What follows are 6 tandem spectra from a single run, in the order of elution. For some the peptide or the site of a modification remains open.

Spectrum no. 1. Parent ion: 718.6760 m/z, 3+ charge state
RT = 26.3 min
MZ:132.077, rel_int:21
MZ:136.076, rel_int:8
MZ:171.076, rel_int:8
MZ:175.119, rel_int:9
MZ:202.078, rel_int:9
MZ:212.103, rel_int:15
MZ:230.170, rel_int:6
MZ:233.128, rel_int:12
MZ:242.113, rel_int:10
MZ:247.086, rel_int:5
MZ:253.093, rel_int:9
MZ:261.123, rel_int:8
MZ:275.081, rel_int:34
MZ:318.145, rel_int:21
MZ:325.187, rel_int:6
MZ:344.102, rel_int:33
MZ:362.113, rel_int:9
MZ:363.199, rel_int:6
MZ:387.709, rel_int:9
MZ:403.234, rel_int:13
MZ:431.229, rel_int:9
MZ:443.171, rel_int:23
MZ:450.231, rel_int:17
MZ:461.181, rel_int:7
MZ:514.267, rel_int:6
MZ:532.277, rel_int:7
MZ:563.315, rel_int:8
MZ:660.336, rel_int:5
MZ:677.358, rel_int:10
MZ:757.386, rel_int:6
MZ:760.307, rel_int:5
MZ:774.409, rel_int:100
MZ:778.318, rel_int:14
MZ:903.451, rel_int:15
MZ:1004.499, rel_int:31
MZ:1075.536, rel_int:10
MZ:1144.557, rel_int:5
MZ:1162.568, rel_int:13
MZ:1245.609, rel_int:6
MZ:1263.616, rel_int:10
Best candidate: NC[+57.0215]SVPYGITSATEPNISSTR
Match confidence: 99%
Stretches of unproven order: N1-C2, P5-G7, S18-T19
Ion assignments:
136.076: imm(Y)
175.119: y_1
212.103: int. PN
233.128: int. PY-CO
247.086: a_2
261.123: int. PY
275.081: b_2
318.145: int. PYG
325.187: int. PNI
344.102: b_3-H2O
362.113: b_3
363.199: y_3
387.709: y_7²⁺
431.229: int. PYGI
443.171: b_4-H2O
450.231: y_4
461.181: b_4
532.277: int. PYGIT
563.315: y_5
660.336: y_6-NH3
677.358: y_6
757.386: y_7-NH3
760.307: b_7-H2O
774.409: y_7
778.318: b_7
903.451: y_8
1004.499: y_9
1075.536: y_10
1144.557: y_11-H2O
1162.568: y_11
1245.609: y_12-H2O
1263.616: y_12

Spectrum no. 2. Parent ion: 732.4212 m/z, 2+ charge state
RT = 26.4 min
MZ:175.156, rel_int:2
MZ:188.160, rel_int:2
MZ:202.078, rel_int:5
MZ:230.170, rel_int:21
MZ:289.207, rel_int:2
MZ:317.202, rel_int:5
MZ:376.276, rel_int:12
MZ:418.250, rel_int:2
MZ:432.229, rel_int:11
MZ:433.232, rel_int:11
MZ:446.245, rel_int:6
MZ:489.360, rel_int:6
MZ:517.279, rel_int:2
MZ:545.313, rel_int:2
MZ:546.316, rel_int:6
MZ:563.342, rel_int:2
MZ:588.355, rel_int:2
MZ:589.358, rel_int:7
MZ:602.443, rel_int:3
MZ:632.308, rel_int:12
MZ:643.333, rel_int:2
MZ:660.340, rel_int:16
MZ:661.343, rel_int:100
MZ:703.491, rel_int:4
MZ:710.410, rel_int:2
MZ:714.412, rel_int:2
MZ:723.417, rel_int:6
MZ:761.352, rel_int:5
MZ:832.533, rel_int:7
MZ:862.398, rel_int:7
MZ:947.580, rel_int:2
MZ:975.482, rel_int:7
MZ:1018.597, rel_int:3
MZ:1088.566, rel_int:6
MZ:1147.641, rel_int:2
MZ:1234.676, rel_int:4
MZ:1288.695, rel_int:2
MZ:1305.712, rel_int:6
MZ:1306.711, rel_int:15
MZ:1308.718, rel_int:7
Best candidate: [+229.1629]-SEADETLLK[+229.1629]
Match confidence: 99%
Stretches of unproven order: none
Ion assignments:
230.170: whole tag
289.207: a_1
317.202: b_1
376.276: y_1
418.250: a_2
446.245: b_2
489.360: y_2
517.279: b_3
602.443: y_3
632.308: b_4
703.491: y_4
723.417: precursor-H2O²⁺
761.352: b_5
832.533: y_5
862.398: b_6
975.482: b_7
1018.597: y_7
1088.566: b_8
1147.641: y_8

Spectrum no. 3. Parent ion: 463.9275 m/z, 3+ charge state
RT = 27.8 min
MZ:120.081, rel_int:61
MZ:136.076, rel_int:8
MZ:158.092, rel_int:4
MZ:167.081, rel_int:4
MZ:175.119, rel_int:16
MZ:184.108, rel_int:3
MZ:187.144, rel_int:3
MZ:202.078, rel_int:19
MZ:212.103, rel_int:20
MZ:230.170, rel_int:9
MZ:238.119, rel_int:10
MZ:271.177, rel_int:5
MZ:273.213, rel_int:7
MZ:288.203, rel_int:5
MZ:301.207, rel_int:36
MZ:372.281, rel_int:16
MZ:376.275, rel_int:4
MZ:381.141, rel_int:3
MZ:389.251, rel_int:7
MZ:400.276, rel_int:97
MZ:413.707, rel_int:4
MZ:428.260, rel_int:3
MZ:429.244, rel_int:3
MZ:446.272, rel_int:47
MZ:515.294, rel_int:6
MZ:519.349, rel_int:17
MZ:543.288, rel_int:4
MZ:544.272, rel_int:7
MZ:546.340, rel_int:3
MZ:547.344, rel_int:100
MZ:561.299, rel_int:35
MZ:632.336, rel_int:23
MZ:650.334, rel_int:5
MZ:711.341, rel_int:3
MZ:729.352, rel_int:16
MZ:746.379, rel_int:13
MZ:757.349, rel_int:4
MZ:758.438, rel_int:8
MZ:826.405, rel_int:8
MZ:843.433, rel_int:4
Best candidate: [+229.1629]-AVFPNAN[+0.9840]GTLR
Match confidence: 99%
Stretches of unproven order: none
Ion assignments:
120.081: imm(F)
158.092: y_1-NH3
175.119: y_1
184.108: int. PN-CO
212.103: int. PN
230.170: whole tag
271.177: y_2-NH3
273.213: a_1
288.203: y_2
301.207: b_1
372.281: a_2
389.251: y_3
400.276: b_2
413.707: y_8-NH3²⁺
428.260: y_4-H2O
429.244: y_4-NH3
446.272: y_4
519.349: a_3
543.288: y_5-H2O
544.272: y_5-NH3
547.344: b_3
561.299: y_5
632.336: y_6
729.352: y_7-NH3
746.379: y_7
758.438: b_5
826.405: y_8-NH3
843.433: y_8

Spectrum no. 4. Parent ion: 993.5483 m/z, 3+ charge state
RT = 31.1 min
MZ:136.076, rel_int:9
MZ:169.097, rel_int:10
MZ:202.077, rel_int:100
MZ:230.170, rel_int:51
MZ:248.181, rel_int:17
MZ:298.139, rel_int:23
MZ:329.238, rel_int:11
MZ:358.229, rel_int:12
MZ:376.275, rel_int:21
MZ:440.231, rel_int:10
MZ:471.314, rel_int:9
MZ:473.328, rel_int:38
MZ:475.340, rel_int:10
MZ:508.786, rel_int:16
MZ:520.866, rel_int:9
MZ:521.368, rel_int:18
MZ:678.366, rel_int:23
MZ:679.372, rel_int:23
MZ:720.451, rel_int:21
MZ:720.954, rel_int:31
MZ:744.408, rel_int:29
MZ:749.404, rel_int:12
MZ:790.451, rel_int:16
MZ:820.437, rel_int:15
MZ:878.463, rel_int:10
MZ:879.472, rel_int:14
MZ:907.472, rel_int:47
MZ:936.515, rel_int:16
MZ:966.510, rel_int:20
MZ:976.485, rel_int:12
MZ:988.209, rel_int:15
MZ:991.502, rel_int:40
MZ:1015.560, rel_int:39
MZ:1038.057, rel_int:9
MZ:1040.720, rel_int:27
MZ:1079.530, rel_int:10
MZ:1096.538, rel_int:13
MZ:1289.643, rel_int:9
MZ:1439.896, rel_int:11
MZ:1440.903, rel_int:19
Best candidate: [+229.1629]-VYADAAGNPAEYSPSNTPLK[+229.1629]PK[+229.1629] picked at isotope +1
Match confidence: 90%
Stretches of unproven order: Y2-D4, G7-N8, P9-S13, P14-T17, P18-K20
Ion assignments:
136.076: imm(Y)
230.170: whole tag
298.139: int. PAE
329.238: b_1
376.275: y_1
473.328: y_2
520.866: y_5²⁺
521.368: y_5²⁺ isotope
678.366: b_4
679.372: b_4 isotope
720.451: y_9²⁺
720.954: y_9²⁺ isotope
749.404: b_5
820.437: b_6
991.502: b_8
1040.720: y_5
1439.896: y_9
1440.903: y_9 isotope

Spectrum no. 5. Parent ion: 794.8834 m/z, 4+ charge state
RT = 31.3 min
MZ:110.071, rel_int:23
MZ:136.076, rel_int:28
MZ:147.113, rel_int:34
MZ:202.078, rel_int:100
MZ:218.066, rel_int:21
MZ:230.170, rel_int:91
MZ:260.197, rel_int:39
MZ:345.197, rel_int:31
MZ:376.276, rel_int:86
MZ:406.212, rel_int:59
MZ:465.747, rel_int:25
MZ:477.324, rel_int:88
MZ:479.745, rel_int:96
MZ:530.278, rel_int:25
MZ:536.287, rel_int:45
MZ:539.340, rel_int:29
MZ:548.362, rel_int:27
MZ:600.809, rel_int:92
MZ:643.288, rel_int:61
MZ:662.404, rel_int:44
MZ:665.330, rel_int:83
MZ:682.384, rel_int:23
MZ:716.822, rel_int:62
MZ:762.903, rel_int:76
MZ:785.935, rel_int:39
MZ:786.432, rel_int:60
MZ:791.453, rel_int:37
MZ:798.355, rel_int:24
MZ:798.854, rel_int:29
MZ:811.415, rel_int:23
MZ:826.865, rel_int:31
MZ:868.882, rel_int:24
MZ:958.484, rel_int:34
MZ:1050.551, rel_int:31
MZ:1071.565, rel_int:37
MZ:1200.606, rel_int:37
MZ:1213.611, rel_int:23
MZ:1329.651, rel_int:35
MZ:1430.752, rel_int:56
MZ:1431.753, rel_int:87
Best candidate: [+229.1629]-TDVAHMNN[+0.9840]GDFYGTETSTTLENATK[+229.1629]
Match confidence: 70%
Could also be: [+229.1629]-TDVAHMN[+0.9840]NGDFYGTETSTTLENATK[+229.1629] (15%)
Same sequence; the site is what is uncertain.
Ion assignments under the best match:
110.071: imm(H)
136.076: imm(Y)
230.170: whole tag
376.276: y_1
477.324: y_2
548.362: y_3
643.288: b_10²⁺
662.404: y_4
716.822: b_11²⁺
762.903: y_12²⁺
791.453: y_5
798.355: b_12²⁺
798.854: b_12²⁺ isotope
826.865: b_13²⁺
868.882: b_14-NH3²⁺

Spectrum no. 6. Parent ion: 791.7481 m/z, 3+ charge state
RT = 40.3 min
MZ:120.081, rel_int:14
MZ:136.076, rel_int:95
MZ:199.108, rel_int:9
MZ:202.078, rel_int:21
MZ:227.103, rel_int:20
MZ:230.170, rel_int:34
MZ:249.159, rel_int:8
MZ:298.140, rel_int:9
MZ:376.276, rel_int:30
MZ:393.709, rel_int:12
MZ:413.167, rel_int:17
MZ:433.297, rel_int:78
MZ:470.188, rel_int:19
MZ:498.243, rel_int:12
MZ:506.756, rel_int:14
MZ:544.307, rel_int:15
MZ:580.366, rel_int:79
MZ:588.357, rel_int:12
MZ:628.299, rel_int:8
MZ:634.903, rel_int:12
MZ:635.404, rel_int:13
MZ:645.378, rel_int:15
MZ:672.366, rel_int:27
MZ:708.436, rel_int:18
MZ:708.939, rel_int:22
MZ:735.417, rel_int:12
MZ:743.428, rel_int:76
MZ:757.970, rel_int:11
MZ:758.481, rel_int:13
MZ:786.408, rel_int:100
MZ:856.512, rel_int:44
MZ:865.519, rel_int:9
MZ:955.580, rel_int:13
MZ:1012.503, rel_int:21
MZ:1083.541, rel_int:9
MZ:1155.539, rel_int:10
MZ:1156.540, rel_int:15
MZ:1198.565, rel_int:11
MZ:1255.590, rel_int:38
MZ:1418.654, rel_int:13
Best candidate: no peptide assigned

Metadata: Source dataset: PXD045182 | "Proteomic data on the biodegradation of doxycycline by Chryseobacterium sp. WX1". Organism of origin: Chryseobacterium sp. P567. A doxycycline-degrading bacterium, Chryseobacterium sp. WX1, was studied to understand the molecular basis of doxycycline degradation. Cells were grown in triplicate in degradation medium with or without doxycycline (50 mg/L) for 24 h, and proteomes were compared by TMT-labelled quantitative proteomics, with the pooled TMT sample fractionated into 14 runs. Conditions of this sample: strain: WX1; material: cells; time: 24 h; medium: doxycycline degradation medium. Proteins were digested with trypsin. Setup: Orbitrap Exploris 480, HCD.